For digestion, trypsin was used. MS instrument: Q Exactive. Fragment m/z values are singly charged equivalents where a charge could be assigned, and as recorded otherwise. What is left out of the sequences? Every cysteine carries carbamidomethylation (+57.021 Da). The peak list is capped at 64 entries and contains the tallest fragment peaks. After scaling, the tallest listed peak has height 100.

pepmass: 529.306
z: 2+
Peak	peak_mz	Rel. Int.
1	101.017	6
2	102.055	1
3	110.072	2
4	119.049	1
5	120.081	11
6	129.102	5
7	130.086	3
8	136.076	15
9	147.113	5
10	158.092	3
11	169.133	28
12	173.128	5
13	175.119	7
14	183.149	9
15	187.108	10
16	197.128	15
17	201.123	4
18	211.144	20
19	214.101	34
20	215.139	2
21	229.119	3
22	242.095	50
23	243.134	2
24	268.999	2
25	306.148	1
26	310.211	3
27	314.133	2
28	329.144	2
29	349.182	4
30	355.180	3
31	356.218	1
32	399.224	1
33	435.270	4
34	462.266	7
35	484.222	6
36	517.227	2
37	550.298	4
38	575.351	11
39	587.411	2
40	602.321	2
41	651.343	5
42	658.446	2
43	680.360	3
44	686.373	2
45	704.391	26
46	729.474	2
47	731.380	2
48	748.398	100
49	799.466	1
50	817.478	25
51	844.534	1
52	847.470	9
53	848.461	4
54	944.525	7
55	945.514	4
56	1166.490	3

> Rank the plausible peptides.
IPVPTDLFR
Assignment confidence: near certain

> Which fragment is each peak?
y6 (748.398) | b2 (211.144) | imm. F (120.081) | y7 (847.470) | a2 (183.149) | y8 (944.525) | y1 (175.119) | y5 (651.343) | y3 (435.270) | y4 (550.298) | y1-NH3 (158.092) | b3 (310.211) | int(PTD) (314.133) | y6-NH3 (731.380)

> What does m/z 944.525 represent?
What appears at m/z 944.525 is y8, namely the last 8 residues (PVPTDLFR), charge 1+.